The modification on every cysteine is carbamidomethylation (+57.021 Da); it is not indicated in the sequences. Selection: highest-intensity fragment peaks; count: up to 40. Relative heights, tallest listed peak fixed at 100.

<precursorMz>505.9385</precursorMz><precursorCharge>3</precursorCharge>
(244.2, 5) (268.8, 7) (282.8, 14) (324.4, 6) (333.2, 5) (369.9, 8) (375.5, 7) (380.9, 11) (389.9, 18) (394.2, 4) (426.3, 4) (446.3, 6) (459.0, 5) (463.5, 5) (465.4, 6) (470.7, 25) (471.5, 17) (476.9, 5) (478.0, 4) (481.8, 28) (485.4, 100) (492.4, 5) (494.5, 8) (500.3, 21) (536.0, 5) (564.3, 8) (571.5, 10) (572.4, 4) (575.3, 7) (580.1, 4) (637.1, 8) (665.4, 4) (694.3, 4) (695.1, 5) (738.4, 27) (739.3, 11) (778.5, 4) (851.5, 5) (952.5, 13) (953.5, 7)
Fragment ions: y2 at 244.2; b6²⁺ at 282.8; b7²⁺ at 333.2; y6²⁺ at 369.9; b8-H2O²⁺ at 380.9; b8²⁺ at 389.9; b4 at 394.2; y7²⁺ at 426.3; y4 at 446.3; b5 at 465.4; y8²⁺ at 476.9; parent-H2O³⁺ at 500.3; b10²⁺ at 536.0; b6 at 564.3; b11²⁺ at 571.5; y5 at 575.3; b12²⁺ at 637.1; b7 at 665.4; y13²⁺ at 694.3; y6 at 738.4; y6 13C at 739.3; b8 at 778.5; y7 at 851.5; y8 at 952.5; y8 13C at 953.5
Best candidate: KAGHAVTIYEAMPK
Confidence in the match: 0.99
Modifications: none
Elemental formula: C68H110N18O19S
Bond coverage: 10 of 13
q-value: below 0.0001

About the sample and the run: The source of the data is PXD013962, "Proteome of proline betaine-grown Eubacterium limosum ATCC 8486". The sample originates from Eubacterium limosum. Experimental condition: strain: ATCC 8486; material: cells; medium: defined medium with 50 mM proline betaine; treatment: growth substrate proline betaine. Proteins were digested with trypsin. Which instrument? Orbitrap Fusion. MS2 resolution: low (0.5 m/z tolerance).